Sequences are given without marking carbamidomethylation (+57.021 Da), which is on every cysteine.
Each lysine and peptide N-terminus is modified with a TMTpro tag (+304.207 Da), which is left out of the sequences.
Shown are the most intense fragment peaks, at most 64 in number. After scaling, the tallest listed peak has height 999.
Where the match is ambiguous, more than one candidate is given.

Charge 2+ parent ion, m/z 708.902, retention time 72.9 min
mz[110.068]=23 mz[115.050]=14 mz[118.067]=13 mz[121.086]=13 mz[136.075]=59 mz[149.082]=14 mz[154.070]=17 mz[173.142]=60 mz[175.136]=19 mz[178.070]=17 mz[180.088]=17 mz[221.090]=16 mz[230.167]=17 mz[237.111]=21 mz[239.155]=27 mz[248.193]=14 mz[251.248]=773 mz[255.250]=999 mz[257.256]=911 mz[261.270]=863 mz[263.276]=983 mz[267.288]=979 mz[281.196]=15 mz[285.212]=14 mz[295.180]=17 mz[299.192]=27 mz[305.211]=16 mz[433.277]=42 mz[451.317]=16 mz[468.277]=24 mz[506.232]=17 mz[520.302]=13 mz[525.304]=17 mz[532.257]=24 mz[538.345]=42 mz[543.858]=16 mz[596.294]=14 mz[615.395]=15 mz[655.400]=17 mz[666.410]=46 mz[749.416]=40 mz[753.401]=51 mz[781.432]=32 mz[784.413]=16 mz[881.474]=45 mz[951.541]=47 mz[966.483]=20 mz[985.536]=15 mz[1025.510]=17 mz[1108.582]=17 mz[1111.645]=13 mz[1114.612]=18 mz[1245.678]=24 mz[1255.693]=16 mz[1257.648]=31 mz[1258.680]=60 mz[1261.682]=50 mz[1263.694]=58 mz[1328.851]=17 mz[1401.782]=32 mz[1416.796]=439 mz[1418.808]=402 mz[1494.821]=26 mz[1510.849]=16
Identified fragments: 451.317 y1 +K; 538.345 y2 +S; 784.413 y4 +DM; 520.302 b2 +QS; 966.483 b6; 1416.796 precursor; 305.211 tag ion
Peptide candidates:
  QSIDMSK (fairly high)
Formula: C48[13C]14H107N11[15N]4O19S
Theoretical neutral mass: 1415.7939 Da
Intensity explained: 7%
Cleavages seen: 4 of 6
Measured neutral mass: 1415.789 Da
Residues the ladder does not order: Q1-S2, D4-M5

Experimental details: The biological material was derived from Cricetulus griseus. The sample: run type: fraction series; strain: CHO-K1 GS; material: cells; extract: tryptic peptides, high pH reversed-phase fraction; fraction: fraction 3. The protease used was trypsin. MS/MS acquired on timsTOF Pro.